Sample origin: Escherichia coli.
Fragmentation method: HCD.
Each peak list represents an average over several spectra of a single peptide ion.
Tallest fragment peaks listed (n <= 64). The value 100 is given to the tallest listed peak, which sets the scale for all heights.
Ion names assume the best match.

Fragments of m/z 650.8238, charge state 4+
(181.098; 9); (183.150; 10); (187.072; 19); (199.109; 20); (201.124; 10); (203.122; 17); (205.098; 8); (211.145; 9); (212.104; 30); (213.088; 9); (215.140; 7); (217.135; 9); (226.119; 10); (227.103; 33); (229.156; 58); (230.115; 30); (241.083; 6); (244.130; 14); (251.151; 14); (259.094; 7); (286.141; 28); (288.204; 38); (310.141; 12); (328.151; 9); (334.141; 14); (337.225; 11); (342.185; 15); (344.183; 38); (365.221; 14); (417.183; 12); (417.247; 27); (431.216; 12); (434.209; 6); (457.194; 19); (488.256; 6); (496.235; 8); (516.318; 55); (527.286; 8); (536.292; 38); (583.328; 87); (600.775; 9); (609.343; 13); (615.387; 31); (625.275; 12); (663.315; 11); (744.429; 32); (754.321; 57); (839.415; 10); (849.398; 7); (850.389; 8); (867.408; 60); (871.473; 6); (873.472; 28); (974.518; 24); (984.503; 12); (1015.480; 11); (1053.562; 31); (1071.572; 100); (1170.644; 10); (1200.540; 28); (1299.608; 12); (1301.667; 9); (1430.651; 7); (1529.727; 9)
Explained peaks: y(2)+ +IR at 288.204, y(3)+ +E at 417.247, y(4)+ +V at 516.318, y(5)+ +V at 615.387, y(6)+ +E at 744.429, y(7)+ +E at 873.472, y(8)+ +T at 974.518, y(9)+ +P at 1071.572, y(9)++ at 536.292, y(10)+ +V at 1170.644, b(2)+ +LH at 251.151, b(4)+ +NM at 496.235, b(5)+ +E at 625.275, b(6)+ +E at 754.321, b(7)+ +L at 867.408, b(7)++ at 434.209, b(10)+ +FGE at 1200.540, b(10)++ at 600.775, b(11)+ +V at 1299.608, b(12)+ +M at 1430.651, b(13)+ +V at 1529.727, y(9)-H2O+ at 1053.562, y(9)-H2O++ at 527.286, b(7)-H2O+ at 849.398, b(7)-NH3+ at 850.389, a(7)+ at 839.415, internal-PT-H2O at 181.098, internal-GE at 187.072, internal-PT at 199.109, internal-FG at 205.098, internal-EE-H2O at 241.083, internal-EE at 259.094, internal-GEV at 286.141, internal-PTE-H2O at 310.141, internal-PTE at 328.151, internal-FGE at 334.141, internal-GEVM at 417.183, internal-PTEE at 457.194
Match: LHNMEELFGEVMVPTEEVVEIR - 0.99
Modifications: none | Formula: C114H182N28O37S2 | Calculated mass: 2599.2662 Da | Share of listed intensity explained: 63% | Bond coverage: 16 of 21 | Order not shown by the fragments: L1-H2, N3-M4, F8-E10, I21-R22